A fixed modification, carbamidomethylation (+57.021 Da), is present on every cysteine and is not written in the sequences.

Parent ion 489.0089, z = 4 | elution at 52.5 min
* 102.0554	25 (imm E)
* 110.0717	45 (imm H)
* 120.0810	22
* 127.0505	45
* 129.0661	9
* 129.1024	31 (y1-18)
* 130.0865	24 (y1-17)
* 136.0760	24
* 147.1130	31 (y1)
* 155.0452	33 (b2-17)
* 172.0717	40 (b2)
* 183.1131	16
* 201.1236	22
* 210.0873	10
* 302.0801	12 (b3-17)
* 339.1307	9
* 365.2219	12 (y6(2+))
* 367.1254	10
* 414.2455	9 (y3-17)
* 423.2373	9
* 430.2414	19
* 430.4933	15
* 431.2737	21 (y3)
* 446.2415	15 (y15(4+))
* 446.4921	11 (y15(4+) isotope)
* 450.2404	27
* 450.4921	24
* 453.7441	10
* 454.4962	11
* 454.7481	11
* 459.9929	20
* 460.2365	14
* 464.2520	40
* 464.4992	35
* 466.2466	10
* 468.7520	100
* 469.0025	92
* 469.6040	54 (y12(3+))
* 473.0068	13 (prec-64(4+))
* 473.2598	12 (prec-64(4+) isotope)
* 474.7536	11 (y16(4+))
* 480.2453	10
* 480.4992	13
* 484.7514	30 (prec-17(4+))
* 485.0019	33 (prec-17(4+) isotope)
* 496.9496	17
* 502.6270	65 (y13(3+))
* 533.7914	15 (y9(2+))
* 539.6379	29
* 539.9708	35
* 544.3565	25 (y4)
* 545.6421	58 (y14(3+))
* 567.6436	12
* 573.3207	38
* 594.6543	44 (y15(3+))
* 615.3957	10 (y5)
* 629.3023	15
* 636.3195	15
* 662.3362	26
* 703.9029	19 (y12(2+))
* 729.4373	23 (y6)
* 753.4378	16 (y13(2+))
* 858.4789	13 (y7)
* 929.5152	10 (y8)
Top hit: GNM(ox)EVARIHAENAIRQK
Conf.: almost certain
Modifications: oxidation on M3 | Theoretical neutral mass: 1952.0010 Da | Precursor error: +2.8 ppm | Bond coverage: 13 of 16

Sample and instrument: The sample comes from Homo sapiens. Sample details: method: Q Exactive, LC-MS/MS. The peptides come from proteins digested with trypsin. Ions fragmented via HCD.